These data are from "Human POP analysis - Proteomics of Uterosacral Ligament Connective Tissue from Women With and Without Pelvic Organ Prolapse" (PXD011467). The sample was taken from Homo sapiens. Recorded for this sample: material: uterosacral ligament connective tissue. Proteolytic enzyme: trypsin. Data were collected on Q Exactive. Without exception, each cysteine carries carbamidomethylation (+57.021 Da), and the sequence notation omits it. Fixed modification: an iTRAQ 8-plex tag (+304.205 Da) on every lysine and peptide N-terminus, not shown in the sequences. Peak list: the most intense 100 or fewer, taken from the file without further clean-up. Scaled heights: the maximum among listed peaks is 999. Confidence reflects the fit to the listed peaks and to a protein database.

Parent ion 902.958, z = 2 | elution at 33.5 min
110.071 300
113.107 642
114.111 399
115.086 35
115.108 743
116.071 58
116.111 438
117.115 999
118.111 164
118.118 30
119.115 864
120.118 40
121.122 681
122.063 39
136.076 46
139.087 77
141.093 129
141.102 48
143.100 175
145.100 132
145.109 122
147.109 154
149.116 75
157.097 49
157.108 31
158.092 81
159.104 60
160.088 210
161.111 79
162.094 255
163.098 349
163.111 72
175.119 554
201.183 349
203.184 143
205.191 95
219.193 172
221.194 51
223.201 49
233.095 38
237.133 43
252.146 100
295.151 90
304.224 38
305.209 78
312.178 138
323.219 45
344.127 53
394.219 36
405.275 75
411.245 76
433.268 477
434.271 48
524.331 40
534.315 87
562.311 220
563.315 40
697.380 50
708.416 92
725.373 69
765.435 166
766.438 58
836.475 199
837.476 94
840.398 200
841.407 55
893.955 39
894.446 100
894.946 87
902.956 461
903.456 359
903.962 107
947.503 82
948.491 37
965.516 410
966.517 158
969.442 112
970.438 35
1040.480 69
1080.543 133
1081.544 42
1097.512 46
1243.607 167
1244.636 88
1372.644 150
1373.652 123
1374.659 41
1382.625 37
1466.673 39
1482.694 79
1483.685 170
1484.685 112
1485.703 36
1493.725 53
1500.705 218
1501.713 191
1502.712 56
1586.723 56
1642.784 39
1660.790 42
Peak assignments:
- 175.12: y1 +R
- 312.18: y2 +H
- 411.25: y3 +V
- 524.33: y4 +I
- 708.42: y6 +PS
- 765.44: y7 +G
- 836.48: y8 +A
- 965.52: y9 +E
- 1080.54: y10 +D
- 1243.61: y11 +Y
- 1372.64: y12 +E
- 433.27: b1 +Q
- 562.31: b2 +E
- 725.37: b3 +Y
- 840.40: b4 +D
- 969.44: b5 +E
- 1040.48: b6 +A
- 1097.51: b7 +G
- 1493.73: b11
- 157.11: y1-H2O
- 158.09: y1-NH3
- 295.15: y2-NH3
- 394.22: y3-NH3
- 947.50: y9-H2O
- 948.49: y9-NH3
- 405.28: a1
- 534.32: a2
- 697.38: a3
- 893.96: precursor-H2O 2+
- 894.45: precursor-NH3 2+
- 902.96: precursor 2+
- 237.13: int VH
- 110.07: immonium H
- 136.08: immonium Y
- 305.21: intact tag
- 113.11: reporter
- 114.11: reporter
- 115.11: reporter
- 116.11: reporter
- 117.12: reporter
- 118.11: reporter
- 118.12: reporter
- 119.12: reporter
- 120.12: reporter
- 121.12: reporter
- 434.27: b1 iso1
- 563.32: b2 iso1
- 766.44: y7 iso1
- 837.48: y8 iso1
- 841.41: b4 iso1
- 894.95: precursor-NH3 2+ iso1
- 903.46: precursor 2+ iso1
- 903.96: precursor 2+ iso2
- 966.52: y9 iso1
- 970.44: b5 iso1
- 1081.54: y10 iso1
- 1373.65: y12 iso1
- 1374.66: y12 iso2
Best match: QEYDEAGPSIVHR [0.99]
Calculated monoisotopic mass: 1803.9058 Da
Explained intensity: 72%
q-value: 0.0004